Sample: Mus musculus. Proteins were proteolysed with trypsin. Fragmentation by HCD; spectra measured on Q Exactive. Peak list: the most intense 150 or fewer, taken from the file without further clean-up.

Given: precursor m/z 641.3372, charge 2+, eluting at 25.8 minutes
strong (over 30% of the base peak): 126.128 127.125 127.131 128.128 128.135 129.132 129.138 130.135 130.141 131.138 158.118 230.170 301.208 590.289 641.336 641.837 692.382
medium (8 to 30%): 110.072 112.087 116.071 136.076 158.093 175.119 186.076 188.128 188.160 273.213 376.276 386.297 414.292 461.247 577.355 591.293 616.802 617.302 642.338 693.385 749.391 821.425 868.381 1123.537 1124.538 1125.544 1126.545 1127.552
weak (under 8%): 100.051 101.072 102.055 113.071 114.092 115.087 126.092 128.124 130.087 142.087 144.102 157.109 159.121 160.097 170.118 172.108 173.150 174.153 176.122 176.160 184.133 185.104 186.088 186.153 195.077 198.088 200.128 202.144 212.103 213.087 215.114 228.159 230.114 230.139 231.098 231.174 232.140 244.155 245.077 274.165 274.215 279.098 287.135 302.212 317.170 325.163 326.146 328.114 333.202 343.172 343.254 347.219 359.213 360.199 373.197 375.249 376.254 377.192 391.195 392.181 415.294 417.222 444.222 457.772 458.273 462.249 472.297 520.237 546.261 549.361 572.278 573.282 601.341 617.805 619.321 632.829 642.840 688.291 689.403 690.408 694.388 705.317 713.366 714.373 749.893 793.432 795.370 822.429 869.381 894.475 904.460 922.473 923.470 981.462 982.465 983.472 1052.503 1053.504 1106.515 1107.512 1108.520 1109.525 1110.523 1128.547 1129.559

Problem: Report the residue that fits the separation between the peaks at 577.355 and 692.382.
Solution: With a residue mass of 115.027, aspartate (D) matches the gap of 115.027.

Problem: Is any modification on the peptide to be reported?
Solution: Yep: a TMT 6/10/11-plex tag on the N-terminus.

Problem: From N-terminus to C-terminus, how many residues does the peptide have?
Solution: 9 amino acid residues.

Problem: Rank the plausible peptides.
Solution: {"[+229.1629]-AIYDETQGR": 0.99}

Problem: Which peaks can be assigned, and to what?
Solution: imm Q (101.072) | imm E (102.055) | imm R-NH3 (112.087) | reporter (126.128) | reporter (127.125) | reporter (127.131) | reporter (128.124) | reporter (128.128) | reporter (128.135) | reporter (129.132) | reporter (129.138) | reporter (130.135) | reporter (130.141) | reporter (131.138) | imm Y (136.076) | y1-H2O (157.109) | y1-NH3 (158.093) | y1 (175.119) | y1 isotope (176.122) | int. QG (186.088) | int. TQ-H2O (212.103) | int. ET-H2O (213.087) | y2-NH3 (215.114) | int. TQ (230.114) | tag ion (230.170) | int. ET (231.098) | tag ion isotope (231.174) | y2 (232.140) | int. DE (245.077) | a1 (273.213) | a1 isotope (274.215) | int. YD (279.098) | y5-NH3(2+) (287.135) | b1 (301.208) | b1 isotope (302.212) | y3-NH3 (343.172) | y3 (360.199) | a2 (386.297) | int. IYD (392.181) | b2 (414.292) | b2 isotope (415.294) | y4-NH3 (444.222) | y4 (461.247) | y4 isotope (462.249) | a3 (549.361) | y5-H2O (572.278) | y5-H2O isotope (573.282) | b3 (577.355) | y5 (590.289) | y5 isotope (591.293) | parent-NH3(2+) (632.829) | parent(2+) (641.336) | parent(2+) isotope (641.837) | parent(2+) 2nd isotope (642.338) | parent(2+) 3rd isotope (642.840) | y6-NH3 (688.291) | b4 (692.382) | b4 isotope (693.385) | b4 2nd isotope (694.388) | y6 (705.317) | a5 (793.432) | b5 (821.425) | b5 isotope (822.429) | y7 (868.381) | y7 isotope (869.381) | a6 (894.475) | b6-H2O (904.460) | b6 (922.473) | b6 isotope (923.470) | y8 (981.462) | y8 isotope (982.465) | y8 2nd isotope (983.472)

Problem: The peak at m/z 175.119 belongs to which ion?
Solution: m/z 175.119 is identified as y1, representing the last residue (R), charge 1+.

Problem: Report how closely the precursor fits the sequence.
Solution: Taking 641.3355 as the calculated m/z, the error equals +2.7 ppm.

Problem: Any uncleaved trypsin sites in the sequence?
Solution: None.